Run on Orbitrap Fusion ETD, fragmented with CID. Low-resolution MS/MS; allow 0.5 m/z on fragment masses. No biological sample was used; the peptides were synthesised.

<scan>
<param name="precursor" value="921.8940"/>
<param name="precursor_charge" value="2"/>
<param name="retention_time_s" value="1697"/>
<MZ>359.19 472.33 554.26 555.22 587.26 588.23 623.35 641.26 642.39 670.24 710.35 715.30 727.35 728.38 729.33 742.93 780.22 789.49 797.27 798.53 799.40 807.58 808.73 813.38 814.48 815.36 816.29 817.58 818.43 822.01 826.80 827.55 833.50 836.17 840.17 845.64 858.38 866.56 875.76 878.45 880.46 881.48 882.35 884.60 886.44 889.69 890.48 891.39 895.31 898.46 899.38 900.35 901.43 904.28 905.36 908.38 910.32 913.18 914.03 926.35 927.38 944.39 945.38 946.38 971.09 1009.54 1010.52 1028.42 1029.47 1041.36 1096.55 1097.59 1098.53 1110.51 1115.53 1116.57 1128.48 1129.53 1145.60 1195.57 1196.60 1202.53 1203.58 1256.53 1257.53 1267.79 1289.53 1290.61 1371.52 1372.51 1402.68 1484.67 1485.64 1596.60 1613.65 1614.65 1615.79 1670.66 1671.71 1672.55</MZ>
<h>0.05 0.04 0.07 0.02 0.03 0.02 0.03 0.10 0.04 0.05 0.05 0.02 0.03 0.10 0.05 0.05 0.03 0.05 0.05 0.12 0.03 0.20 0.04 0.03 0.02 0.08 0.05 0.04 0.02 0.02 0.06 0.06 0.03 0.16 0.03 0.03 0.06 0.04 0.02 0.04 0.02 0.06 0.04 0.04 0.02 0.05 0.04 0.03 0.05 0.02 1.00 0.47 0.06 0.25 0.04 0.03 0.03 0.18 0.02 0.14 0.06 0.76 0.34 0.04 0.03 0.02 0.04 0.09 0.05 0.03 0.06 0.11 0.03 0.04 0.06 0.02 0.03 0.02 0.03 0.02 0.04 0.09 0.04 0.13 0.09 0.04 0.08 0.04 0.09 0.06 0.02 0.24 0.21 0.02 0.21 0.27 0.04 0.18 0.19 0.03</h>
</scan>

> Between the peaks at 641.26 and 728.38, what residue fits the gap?
A gap of 87.12 fits serine (S), residue mass 87.03.

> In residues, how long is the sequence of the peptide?
It has 18 residues.

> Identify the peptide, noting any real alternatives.
GHMDLSSSEPSQDIEGPG
Certainty: high

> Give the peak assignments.
359.19  y(4)
472.33  y(5)
554.26  b(5)
555.22  b(5) iso1
587.26  y(6)
623.35  b(6)-H2O
641.26  b(6)
642.39  b(6) iso1
710.35  b(7)-H2O
715.30  y(7)
728.38  b(7)
729.33  b(7) iso1
797.27  b(8)-H2O
798.53  b(15)-H2O++
807.58  b(15)++
815.36  b(8)
816.29  b(8) iso1
881.48  y(9)-H2O
899.38  y(9)
900.35  y(9) iso1
913.18  precursor-H2O++
926.35  b(9)-H2O
927.38  b(9)-H2O iso1
944.39  b(9)
945.38  b(9) iso1
1010.52  y(10)-H2O
1028.42  y(10)
1029.47  y(10) iso1
1041.36  b(10)
1110.51  b(11)-H2O
1115.53  y(11)
1116.57  y(11) iso1
1128.48  b(11)
1129.53  b(11) iso1
1202.53  y(12)
1203.58  y(12) iso1
1256.53  b(12)
1257.53  b(12) iso1
1289.53  y(13)
1290.61  y(13) iso1
1371.52  b(13)
1372.51  b(13) iso1
1402.68  y(14)
1484.67  b(14)
1485.64  b(14) iso1
1596.60  b(15)-NH3
1613.65  b(15)
1670.66  b(16)
1671.71  b(16) iso1

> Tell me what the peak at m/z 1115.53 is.
m/z 1115.53 is identified as y(11), representing the last 11 residues (SEPSQDIEGPG), charge 1+.